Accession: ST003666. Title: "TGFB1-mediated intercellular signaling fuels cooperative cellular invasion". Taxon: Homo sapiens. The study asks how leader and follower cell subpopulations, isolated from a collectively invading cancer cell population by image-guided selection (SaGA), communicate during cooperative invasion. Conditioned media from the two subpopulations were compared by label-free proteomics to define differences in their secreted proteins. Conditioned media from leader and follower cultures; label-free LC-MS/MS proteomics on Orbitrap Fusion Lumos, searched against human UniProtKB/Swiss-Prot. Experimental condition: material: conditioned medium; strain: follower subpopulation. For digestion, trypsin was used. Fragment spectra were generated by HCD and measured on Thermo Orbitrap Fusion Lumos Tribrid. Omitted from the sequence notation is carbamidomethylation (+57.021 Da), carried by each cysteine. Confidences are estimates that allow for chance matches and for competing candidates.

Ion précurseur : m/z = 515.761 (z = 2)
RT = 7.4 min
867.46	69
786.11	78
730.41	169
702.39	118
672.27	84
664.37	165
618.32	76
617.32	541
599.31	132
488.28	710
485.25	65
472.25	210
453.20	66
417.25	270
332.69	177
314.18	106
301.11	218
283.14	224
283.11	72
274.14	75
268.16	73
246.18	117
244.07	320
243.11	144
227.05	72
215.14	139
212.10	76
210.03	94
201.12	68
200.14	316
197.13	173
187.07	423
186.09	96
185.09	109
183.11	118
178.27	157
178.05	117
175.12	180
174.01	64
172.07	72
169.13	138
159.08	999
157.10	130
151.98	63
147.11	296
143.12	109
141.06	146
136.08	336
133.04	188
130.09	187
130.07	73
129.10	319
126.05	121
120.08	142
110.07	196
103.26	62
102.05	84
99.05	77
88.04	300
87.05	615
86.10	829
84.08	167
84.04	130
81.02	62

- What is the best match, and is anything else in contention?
  * DANLEAGNVK | confident, 99%

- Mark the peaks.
  84.04 (immonium E-H2O), 84.08 (immonium K-NH3), 86.10 (immonium L/I), 87.05 (immonium N), 88.04 (a(1)), 102.05 (immonium E), 129.10 (y(1)-H2O), 130.09 (y(1)-NH3), 147.11 (y(1)), 159.08 (a(2)), 172.07 (int. GN), 186.09 (int. AN), 187.07 (b(2)), 243.11 (int. AGN), 246.18 (y(2)), 283.11 (b(3)-H2O), 301.11 (b(3)), 417.25 (y(4)), 488.28 (y(5)), 599.31 (y(6)-H2O), 617.32 (y(6)), 730.41 (y(7))

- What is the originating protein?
  Fibrillin-1 (FBN1, P35555), residues 26 to 35.

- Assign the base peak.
  At m/z 159.08: a(2), corresponding to the first 2 residues (DA), charge 1+, minus CO.